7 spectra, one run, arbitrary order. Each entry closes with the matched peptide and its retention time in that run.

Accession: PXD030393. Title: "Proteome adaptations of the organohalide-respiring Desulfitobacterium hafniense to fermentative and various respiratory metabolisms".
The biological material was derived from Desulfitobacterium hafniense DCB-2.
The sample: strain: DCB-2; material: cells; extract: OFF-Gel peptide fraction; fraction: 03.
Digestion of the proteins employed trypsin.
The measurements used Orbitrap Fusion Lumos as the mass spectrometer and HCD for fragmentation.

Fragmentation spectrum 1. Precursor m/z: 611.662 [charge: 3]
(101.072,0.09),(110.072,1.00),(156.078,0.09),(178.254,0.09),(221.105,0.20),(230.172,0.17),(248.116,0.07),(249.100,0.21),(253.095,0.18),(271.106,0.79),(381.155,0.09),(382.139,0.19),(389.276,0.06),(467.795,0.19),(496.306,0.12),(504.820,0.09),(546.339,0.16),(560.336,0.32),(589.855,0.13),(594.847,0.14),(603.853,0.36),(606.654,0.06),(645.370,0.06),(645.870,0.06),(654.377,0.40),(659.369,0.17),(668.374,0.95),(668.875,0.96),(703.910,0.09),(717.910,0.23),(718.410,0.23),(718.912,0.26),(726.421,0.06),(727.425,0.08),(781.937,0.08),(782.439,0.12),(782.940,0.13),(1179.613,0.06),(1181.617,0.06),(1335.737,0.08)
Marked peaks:
ion	m/z
y2 +HD	271.106
b4^2	467.795
b5^2 +G	496.306
b6^2 +Q	560.336
b7^2 +S	603.853
b8 +E	1335.737
b8^2	668.374
b9^2 +V	717.910
b10^2 +Q	781.937
y2-18	253.095
y3-18	381.155
y3-17	382.139
b7-18^2	594.847
b8-18^2	659.369
imm. Q	101.072
imm. H	110.072
whole tag	230.172
b8^2 M+1	668.875
b9^2 M+1	718.410
b9^2 M+2	718.912
b10^2 M+1	782.439
b10^2 M+2	782.940
Putative peptide: [TMT6plex]-AK[TMT6plex]FEGQSEVQHD (prob. 99%)
Elution time: 58.8 minutes

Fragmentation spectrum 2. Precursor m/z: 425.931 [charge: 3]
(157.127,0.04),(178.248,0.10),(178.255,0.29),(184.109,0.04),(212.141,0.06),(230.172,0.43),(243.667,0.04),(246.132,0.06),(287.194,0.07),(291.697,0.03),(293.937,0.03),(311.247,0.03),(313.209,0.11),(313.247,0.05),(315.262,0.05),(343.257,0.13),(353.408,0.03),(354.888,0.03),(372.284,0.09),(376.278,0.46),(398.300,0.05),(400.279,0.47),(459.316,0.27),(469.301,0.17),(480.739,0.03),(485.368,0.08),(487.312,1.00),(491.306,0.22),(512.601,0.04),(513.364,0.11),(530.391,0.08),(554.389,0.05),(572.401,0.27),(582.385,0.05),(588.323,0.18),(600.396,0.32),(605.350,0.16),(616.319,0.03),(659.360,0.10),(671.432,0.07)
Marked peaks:
ion	m/z
y1 +K[TMT6plex]	376.278
y2 +D	491.306
y3 +N	605.350
b1 +[TMT6plex]-L	343.257
b2 +G	400.279
b3 +S	487.312
b4 +L	600.396
b5 +A	671.432
y3-17	588.323
y4-17	659.360
b3-18	469.301
b4-18	582.385
a1	315.262
a2	372.284
a3	459.316
a4	572.401
whole tag	230.172
Putative peptide: [TMT6plex]-LGSLANDK[TMT6plex] (prob. 99%)
Elution time: 77.3 minutes

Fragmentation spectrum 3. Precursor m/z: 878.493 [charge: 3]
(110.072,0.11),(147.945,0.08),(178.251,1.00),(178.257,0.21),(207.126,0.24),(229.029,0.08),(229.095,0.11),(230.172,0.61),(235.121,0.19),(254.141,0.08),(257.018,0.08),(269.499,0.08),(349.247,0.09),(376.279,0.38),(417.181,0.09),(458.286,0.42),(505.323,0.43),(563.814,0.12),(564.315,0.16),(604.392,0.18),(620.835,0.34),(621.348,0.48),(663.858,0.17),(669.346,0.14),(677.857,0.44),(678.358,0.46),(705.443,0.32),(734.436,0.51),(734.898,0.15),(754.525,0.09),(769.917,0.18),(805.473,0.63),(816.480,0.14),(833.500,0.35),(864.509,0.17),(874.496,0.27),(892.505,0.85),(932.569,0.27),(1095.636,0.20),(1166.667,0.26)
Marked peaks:
ion	m/z
y1 +K[TMT6plex]	376.279
y2 +E	505.323
y3 +V	604.392
y4 +T	705.443
y5 +Q	833.500
y6 +V	932.569
y7 +Y	1095.636
y8 +A	1166.667
b2 +[TMT6plex]-LD	458.286
b3 +Y	621.348
b4 +L	734.436
b5 +A	805.473
b6 +S	892.505
b8^2 +PH	563.814
b9^2 +N	620.835
b10^2 +N	677.857
b12^2 +LA	769.917
y5-17	816.480
b6-18	874.496
b10-17^2	669.346
a6	864.509
int(PH-28)	207.126
int(NN)	229.095
int(PH)	235.121
imm. H	110.072
whole tag	230.172
b8^2 M+1	564.315
b10^2 M+1	678.358
Putative peptide: [TMT6plex]-LDYLASPHNNLAYVQTVEK[TMT6plex] (prob. 99%)
Elution time: 95.8 minutes

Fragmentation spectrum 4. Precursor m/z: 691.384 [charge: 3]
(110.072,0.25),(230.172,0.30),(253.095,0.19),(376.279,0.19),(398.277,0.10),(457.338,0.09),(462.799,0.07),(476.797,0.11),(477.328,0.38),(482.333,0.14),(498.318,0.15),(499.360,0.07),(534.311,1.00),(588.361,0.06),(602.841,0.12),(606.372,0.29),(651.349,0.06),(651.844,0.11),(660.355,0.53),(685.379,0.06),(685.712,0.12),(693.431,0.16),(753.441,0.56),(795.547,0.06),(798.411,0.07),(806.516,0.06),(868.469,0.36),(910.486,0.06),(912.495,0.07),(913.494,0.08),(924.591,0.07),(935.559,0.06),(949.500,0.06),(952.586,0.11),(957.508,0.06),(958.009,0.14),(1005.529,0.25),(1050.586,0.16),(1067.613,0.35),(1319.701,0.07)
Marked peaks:
ion	m/z
y1 +K[TMT6plex]	376.279
y2 +T	477.328
y3 +E	606.372
y4 +F	753.441
y5 +D	868.469
y6 +H	1005.529
b2 +[TMT6plex]-LR	499.360
b6	952.586
b6^2	476.797
b7 +D	1067.613
b7^2	534.311
b8^2 +H	602.841
b9 +D	1319.701
b9^2	660.355
b11^2 +FE	798.411
y3-18	588.361
b2-17	482.333
b4-17	693.431
b5-17	806.516
b6-17	935.559
b7-17	1050.586
b9-18^2	651.349
b9-17^2	651.844
a6	924.591
precursor-18^3	685.379
precursor-17^3	685.712
int(DH)	253.095
imm. H	110.072
whole tag	230.172
Putative peptide: [TMT6plex]-LRPNIEDHDFETK[TMT6plex] (prob. 99%)
Elution time: 71.9 minutes

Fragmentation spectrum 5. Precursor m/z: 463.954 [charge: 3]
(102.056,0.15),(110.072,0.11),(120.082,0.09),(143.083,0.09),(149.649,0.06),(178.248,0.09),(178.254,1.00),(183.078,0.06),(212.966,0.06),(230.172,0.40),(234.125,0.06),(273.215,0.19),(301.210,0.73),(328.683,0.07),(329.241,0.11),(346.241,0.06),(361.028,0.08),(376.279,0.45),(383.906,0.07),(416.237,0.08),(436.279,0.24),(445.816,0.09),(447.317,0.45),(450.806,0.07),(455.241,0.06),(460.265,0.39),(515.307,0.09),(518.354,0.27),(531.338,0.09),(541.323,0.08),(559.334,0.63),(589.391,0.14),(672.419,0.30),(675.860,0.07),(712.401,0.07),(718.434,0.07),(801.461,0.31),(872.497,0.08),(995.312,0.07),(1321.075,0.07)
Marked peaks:
ion	m/z
y1 +K[TMT6plex]	376.279
y2 +A	447.317
y3 +A	518.354
y4 +A	589.391
y5 +E	718.434
b2 +[TMT6plex]-ET	460.265
b3 +V	559.334
b4 +L	672.419
b5 +E	801.461
b6 +A	872.497
b3-18	541.323
a3	531.338
int(AA)	143.083
imm. E	102.056
whole tag	230.172
Putative peptide: [TMT6plex]-ETVLEAAAK[TMT6plex] (prob. 99%)
Elution time: 78.9 minutes

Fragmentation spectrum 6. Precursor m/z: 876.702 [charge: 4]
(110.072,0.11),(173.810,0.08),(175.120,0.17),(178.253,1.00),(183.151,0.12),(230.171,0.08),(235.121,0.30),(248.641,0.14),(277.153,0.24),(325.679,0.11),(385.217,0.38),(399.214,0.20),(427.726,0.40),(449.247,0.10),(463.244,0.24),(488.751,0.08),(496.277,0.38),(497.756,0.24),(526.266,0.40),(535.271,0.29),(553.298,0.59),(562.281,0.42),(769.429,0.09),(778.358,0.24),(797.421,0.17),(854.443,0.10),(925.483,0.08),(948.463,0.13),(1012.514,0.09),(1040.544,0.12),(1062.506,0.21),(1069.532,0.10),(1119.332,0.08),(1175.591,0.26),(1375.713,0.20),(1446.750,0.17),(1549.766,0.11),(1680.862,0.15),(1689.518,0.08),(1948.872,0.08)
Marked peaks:
ion	m/z
y1 +R	175.120
y5	562.281
y7 +TD	778.358
y9 +GI	948.463
y10 +N	1062.506
y11 +I	1175.591
y13 +SI	1375.713
y14 +A	1446.750
y16 +PH	1680.862
b2 +[TMT6plex]-EH	496.277
b2^2	248.641
b3 +G	553.298
b3^2	277.153
b4^2 +P	325.679
b5 +F	797.421
b5^2	399.214
b6 +G	854.443
b6^2	427.726
b7 +A	925.483
b7^2	463.244
b8 +S	1012.514
b9 +G	1069.532
b9^2	535.271
b8-18^2	497.756
b9-18^2	526.266
a5	769.429
int(PH)	235.121
imm. H	110.072
whole tag	230.171
Putative peptide: [TMT6plex]-EHGPFGASGVGEAPLTSPHASIINGITDAC[Carbamidomethyl]GVR (prob. 99%)
Elution time: 91.8 minutes

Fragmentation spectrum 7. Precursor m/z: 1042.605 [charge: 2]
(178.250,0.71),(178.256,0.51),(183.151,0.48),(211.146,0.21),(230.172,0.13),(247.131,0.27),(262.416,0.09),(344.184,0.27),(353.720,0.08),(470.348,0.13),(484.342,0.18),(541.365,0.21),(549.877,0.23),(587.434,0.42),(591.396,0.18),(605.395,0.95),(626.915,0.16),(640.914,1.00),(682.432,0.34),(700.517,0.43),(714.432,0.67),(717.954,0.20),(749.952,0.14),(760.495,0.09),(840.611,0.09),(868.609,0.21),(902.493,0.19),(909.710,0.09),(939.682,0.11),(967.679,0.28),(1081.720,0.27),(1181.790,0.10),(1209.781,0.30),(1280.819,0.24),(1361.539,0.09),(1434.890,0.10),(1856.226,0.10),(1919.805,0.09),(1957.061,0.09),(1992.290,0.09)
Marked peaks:
ion	m/z
y2 +LD	247.131
y3 +P	344.184
b1 +[TMT6plex]-K[TMT6plex]	587.434
b2 +L	700.517
b4 +PA	868.609
b5 +V	967.679
b6 +N	1081.720
b7 +Q	1209.781
b7^2	605.395
b8 +A	1280.819
b8^2	640.914
b9^2 +M[Oxidation]	714.432
b10^2 +A	749.952
b10-64	1434.890
a4	840.611
a5	939.682
a7	1181.790
int(LP-28)	183.151
int(LP)	211.146
whole tag	230.172
Putative peptide: [TMT6plex]-K[TMT6plex]LPAVNQAM[Oxidation]AIEPLD (prob. 99%)
Elution time: 92.8 minutes